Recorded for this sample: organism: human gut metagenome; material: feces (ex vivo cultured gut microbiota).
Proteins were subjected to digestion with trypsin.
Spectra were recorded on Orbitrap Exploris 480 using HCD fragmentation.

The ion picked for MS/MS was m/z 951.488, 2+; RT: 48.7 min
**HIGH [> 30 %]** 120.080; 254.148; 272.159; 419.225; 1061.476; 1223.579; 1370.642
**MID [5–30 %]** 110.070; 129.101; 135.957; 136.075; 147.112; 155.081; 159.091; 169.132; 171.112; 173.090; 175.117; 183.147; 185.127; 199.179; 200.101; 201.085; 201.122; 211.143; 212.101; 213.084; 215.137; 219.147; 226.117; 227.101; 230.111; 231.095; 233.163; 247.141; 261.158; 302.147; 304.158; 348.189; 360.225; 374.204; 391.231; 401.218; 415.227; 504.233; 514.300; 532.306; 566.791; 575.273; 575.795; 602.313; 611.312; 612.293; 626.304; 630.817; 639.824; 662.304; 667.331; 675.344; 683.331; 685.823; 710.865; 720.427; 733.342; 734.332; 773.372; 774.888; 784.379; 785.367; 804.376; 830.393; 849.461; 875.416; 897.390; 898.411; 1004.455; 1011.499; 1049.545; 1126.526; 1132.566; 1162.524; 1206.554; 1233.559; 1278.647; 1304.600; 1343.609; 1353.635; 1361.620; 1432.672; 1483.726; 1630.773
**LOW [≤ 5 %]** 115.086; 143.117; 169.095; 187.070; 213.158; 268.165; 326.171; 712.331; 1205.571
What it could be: {"ATVFIFPDLNTGNTTYK": "almost certain"}
Modifications: none; Calculated monoisotopic mass: 1900.9571 Da; Matched intensity: 52%; Bond coverage: 12 of 16; Residues the ladder does not order: A1-T2, N13-Y16
Matched peaks:
- immonium F, 120.080
- y1-H2O, 129.101
- immonium Y, 136.075
- y1, 147.112
- b2-H2O, 155.081
- b2, 173.090
- TV internal, 201.122
- PD internal, 213.084
- VF-CO internal, 219.147
- FI-CO internal, 233.163
- VF internal, 247.141
- b3-H2O, 254.148
- FI internal, 261.158
- b3, 272.159
- TVF internal, 348.189
- VFI internal, 360.225
- a4, 391.231
- b4-H2O, 401.218
- b4, 419.225
- b5-H2O, 514.300
- b5, 532.306
- y11++, 612.293
- y5, 626.304
- y6, 683.331
- y12++, 685.823
- y7, 784.379
- y8, 898.411
- y9, 1011.499
- y10, 1126.526
- y11-H2O, 1205.571
- y11-NH3, 1206.554
- y11, 1223.579
- y12, 1370.642
- y13, 1483.726